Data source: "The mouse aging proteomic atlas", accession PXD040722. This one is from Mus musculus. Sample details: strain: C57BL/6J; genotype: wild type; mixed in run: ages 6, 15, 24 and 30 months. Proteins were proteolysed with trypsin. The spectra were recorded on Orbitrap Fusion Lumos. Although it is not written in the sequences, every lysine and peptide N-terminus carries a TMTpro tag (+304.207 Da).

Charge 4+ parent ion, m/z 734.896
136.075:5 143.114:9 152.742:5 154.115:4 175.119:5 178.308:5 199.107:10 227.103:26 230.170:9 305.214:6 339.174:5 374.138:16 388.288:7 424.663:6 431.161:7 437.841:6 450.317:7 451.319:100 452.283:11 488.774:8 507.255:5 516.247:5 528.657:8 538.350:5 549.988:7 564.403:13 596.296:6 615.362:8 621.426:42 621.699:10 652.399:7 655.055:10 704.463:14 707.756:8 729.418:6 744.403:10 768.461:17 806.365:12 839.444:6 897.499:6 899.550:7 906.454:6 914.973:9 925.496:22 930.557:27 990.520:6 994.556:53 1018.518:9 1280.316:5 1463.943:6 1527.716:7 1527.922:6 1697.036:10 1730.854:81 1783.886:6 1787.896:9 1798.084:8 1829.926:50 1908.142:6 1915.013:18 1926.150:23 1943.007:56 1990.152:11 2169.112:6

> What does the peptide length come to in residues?
A total of 20 residues.

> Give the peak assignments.
y1 (451.32) | b12 (1730.85) | b14 (1943.01) | y6 (994.56) | b13 (1829.93) | y3 (621.43) | y6-64 (930.56) | int PE (227.10) | b6 (925.50) | a14 (1915.01) | y4 (768.46) | int PEM(+15.99) (374.14) | y4-64 (704.46) | y2 (564.40) | b1 (452.28) | int PE-28 (199.11) | y6-18^2 (488.77) | int PEM(+15.99)G (431.16) | b3 (652.40) | b16 (2169.11) | intact tag (305.21) | y5 (897.50) | b13-18^2 (906.45) | Y immonium (136.08)

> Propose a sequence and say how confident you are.
FSIASDYRLEEDVLPEM(+15.99)GIK
Probability correct: 0.99
Alternative assignments: nothing close

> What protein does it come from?
Serine (or cysteine) peptidase inhibitor, clade A, member 3K (Serpina3k, A0A0R4J0I1), residues 315 to 334.

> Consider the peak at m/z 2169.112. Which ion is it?
The peak at m/z 2169.112 is assigned to b16, which represents the first 16 residues (FSIASDYRLEEDVLPE), charge 1+.

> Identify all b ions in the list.
b1, b3, b6, b12, b13, b14 and b16.